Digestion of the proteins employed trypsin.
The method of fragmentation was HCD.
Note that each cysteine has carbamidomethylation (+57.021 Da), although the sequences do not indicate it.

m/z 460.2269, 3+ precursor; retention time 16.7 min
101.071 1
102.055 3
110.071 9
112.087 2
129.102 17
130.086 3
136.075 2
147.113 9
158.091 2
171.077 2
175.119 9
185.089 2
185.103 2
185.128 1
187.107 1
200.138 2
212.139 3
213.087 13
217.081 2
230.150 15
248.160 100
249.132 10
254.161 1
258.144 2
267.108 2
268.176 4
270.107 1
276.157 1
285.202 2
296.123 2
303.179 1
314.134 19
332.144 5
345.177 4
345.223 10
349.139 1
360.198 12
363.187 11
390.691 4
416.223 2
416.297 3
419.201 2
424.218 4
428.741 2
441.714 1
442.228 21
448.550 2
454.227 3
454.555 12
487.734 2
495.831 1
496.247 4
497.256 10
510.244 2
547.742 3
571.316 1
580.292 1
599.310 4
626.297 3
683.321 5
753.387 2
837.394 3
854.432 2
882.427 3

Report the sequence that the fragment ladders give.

From precursor m/z 460.2269 and charge 3+, the neutral mass comes to 1377.659 Da.

The y series is read from the C-terminus and starts from water plus a proton (19.018):
y1 175.119: +156.101 = R
y2 303.179: +128.060 = Q
y3 360.198: +57.019 = G
y4 497.256: +137.058 = H
y5 626.297: +129.041 = E
y6 683.321: +57.024 = G
y8 837.394: +154.073 = possibly G + P (order not shown)
From the final y ion to the full peptide (MH+): 541.27 = an open gap

b ions: N-terminus first, starting mass one proton (1.007):
b2 285.202: +284.195 = possibly K + R (order not shown)
b? 599.310: +314.108 = an open gap
b? 753.387: +154.077 = possibly G + P (order not shown)
b? 882.427: +129.040 = E

Between the cleavages of b 285.202 and y 837.394, by the precursor mass: 257.08 = possibly C(+57.02) + P (order not shown)
Between the cleavages of b 599.310 and y 837.394, by the precursor mass: 57.03 = G
Between the cleavages of b 599.310 and y 683.321, by the precursor mass: 97.04 = P

Sequence with mass gaps: [284.195 Da][257.08 Da]GPGEHGQR.

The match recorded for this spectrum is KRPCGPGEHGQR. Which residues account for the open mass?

The gap of 284.195 is KR, calculated 284.196.
The gap of 257.08 is PC(+57.02), calculated 257.083.
Its calculated mass is 1377.668 Da, and the precursor gives 1377.659.

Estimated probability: 0.99
Explained peaks:
101.07 → imm. Q
102.06 → imm. E
110.07 → imm. H
112.09 → imm. R-NH3
158.09 → y1-NH3
175.12 → y1
249.13 → y4^2+
268.18 → b2-NH3
285.20 → b2
303.18 → y2
360.20 → y3
390.69 → y7^2+
419.20 → y8^2+
441.71 → b8^2+
454.23 → precursor-H2O^3+
454.56 → precursor-NH3^3+
497.26 → y4
510.24 → b9^2+
547.74 → y10^2+
571.32 → a5
599.31 → b5
626.30 → y5
683.32 → y6
753.39 → b7
837.39 → y8
854.43 → a8
882.43 → b8